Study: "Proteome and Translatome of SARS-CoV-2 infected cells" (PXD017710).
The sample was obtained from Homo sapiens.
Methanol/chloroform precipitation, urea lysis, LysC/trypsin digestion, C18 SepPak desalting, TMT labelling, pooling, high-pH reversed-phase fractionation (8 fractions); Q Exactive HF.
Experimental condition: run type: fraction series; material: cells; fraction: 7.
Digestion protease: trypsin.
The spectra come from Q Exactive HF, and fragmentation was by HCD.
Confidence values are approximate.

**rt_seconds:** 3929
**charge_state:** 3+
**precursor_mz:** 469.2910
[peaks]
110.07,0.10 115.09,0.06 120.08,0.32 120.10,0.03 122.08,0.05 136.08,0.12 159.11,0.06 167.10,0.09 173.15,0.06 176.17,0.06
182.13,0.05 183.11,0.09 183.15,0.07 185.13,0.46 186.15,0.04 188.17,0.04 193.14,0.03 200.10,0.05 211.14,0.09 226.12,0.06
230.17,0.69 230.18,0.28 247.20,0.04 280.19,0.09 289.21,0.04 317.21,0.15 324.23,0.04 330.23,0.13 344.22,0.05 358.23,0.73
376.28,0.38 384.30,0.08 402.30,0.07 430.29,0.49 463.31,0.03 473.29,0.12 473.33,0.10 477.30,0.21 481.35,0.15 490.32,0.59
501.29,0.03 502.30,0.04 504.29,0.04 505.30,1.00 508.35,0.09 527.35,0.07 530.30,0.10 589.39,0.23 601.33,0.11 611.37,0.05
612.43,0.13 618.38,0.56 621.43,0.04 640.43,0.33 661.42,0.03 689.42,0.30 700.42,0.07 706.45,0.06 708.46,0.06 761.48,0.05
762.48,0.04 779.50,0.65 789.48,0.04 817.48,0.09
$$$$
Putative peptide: [TMT6plex]-QFLAQVNK[TMT6plex] (99%)
Chemical formula: C59[13C]8H110N14[15N]2O16
Theoretical neutral mass: 1404.8495 Da
Mass error: +1.2 ppm
Backbone bonds with an ion: 7 of 7
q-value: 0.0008
Organism: Homo sapiens
Order taken from the database: none
What each peak is: 376.28 y1, 490.32 y2, 589.39 y3, 358.23 b1, 505.30 b2, 618.38 b3, 689.42 b4, 817.48 b5, 473.29 y2-NH3, 700.42 y4-NH3, 330.23 a1, 477.30 a2, 661.42 a4, 789.48 a5, 185.13 internal LA, 200.10 internal AQ, 120.08 immonium F, 230.17 whole tag